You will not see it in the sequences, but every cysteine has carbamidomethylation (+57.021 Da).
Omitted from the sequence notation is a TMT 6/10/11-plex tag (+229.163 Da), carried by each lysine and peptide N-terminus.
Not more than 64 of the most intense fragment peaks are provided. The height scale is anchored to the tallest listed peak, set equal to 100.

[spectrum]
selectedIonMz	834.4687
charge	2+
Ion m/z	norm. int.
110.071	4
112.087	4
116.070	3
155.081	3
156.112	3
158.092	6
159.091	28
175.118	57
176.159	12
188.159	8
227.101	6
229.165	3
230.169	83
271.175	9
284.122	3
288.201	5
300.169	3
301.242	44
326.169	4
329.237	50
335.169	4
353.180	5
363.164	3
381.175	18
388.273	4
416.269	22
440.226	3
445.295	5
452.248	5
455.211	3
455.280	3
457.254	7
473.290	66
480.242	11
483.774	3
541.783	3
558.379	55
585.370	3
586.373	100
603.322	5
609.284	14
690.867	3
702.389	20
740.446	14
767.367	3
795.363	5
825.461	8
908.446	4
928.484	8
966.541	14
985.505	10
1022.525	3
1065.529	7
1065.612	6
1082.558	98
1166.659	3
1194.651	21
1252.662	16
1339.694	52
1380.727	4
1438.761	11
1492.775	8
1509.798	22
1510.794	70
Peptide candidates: {"VSGLPGPEVEWLR": "99%"}
PTMs: only the fixed ones
Formula: C74[13C]4H123N18[15N]O21
Calculated mass: 1666.9245 Da
Precursor mass error: -1.0 ppm
Bond coverage: 11 of 12
From protein: Ig-like domain-containing protein (NEMVEDRAFT_v1g81070, A7RGM2)
Position in protein: 383-395
Species: Nematostella vectensis
Order not shown by the fragments: P7-E8
Matched peaks:
112.087 → imm(R-NH3)
155.081 → internal-PG
158.092 → y1-NH3
159.091 → imm(W)
175.118 → y1
227.101 → internal-PE
230.169 → cleaved tag
271.175 → y2-NH3
284.122 → internal-GPE
288.201 → y2
300.169 → internal-WL
301.242 → a1
326.169 → internal-PEV
329.237 → b1
381.175 → internal-PGPE
388.273 → a2
416.269 → b2
445.295 → a3
455.211 → internal-PEVE
455.280 → b3-H2O
457.254 → y3-NH3
473.290 → b3
480.242 → internal-PGPEV
541.783 → y9^2+
558.379 → a4
586.373 → b4
603.322 → y4
609.284 → internal-PGPEVE
702.389 → y5
740.446 → b6
825.461 → parent-H2O^2+
928.484 → y7
966.541 → b8
985.505 → y8
1065.529 → y9-NH3
1065.612 → b9
1082.558 → y9
1166.659 → a10
1194.651 → b10
1252.662 → y11
1339.694 → y12
1380.727 → b11

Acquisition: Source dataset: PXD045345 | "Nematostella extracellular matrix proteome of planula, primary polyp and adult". Sample source (organism): Nematostella vectensis. Conditions of this sample: material: decellularized mesoglea (extracellular matrix). The digestion used trypsin. Measurements were performed with Q Exactive as the instrument.